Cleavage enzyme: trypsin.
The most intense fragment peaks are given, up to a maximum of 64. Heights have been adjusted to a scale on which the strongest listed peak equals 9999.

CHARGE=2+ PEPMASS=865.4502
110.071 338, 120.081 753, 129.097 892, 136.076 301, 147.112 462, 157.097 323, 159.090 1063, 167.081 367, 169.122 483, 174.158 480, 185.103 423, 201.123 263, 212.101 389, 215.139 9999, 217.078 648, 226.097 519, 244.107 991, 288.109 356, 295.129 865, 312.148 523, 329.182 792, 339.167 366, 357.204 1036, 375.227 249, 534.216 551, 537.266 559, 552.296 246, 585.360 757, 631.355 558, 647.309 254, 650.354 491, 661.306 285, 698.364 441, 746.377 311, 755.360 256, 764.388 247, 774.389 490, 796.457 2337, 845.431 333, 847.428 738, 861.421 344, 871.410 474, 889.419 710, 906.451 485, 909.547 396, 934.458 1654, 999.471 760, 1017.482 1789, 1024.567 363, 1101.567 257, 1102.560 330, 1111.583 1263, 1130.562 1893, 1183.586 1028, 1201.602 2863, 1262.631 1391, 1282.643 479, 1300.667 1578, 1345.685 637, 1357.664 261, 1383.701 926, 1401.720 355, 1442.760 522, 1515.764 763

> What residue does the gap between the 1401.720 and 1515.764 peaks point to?
Here the gap is 114.044, a match for asparagine (N) with its residue mass of 114.043.

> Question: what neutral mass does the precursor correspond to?
The neutral mass is 1728.886 Da, from (m/z − 1.00728) × 2.

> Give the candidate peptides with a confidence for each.
ENLFFTHQLAVTNPV
Certainty: very high

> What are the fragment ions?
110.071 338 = H immonium, 120.081 753 = F immonium, 129.097 892 = ?, 136.076 301 = ?, 147.112 462 = ?, 157.097 323 = ?, 159.090 1063 = ?, 167.081 367 = ?, 169.122 483 = ?, 174.158 480 = ?, 185.103 423 = ?, 201.123 263 = internal VT, 212.101 389 = internal NP, 215.139 9999 = y2, 217.078 648 = ?, 226.097 519 = ?, 244.107 991 = ?, 288.109 356 = ?, 295.129 865 = ?, 312.148 523 = ?, 329.182 792 = y3, 339.167 366 = b3-H2O, 357.204 1036 = ?, 375.227 249 = ?, 534.216 551 = ?, 537.266 559 = ?, 552.296 246 = ?, 585.360 757 = ?, 631.355 558 = ?, 647.309 254 = ?, 650.354 491 = ?, 661.306 285 = ?, 698.364 441 = ?, 746.377 311 = ?, 755.360 256 = ?, 764.388 247 = ?, 774.389 490 = ?, 796.457 2337 = ?, 845.431 333 = ?, 847.428 738 = ?, 861.421 344 = a7, 871.410 474 = b7-H2O, 889.419 710 = b7, 906.451 485 = ?, 909.547 396 = ?, 934.458 1654 = ?, 999.471 760 = b8-H2O, 1017.482 1789 = b8, 1024.567 363 = ?, 1101.567 257 = ?, 1102.560 330 = ?, 1111.583 1263 = ?, 1130.562 1893 = b9, 1183.586 1028 = b10-H2O, 1201.602 2863 = b10, 1262.631 1391 = ?, 1282.643 479 = ?, 1300.667 1578 = b11, 1345.685 637 = ?, 1357.664 261 = ?, 1383.701 926 = b12-H2O, 1401.720 355 = b12, 1442.760 522 = ?, 1515.764 763 = b13

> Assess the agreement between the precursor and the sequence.
Using the theoretical m/z of 865.4490, one obtains an error of +1.3 ppm.

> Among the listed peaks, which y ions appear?
y2 and y3.

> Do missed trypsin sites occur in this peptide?
It has none.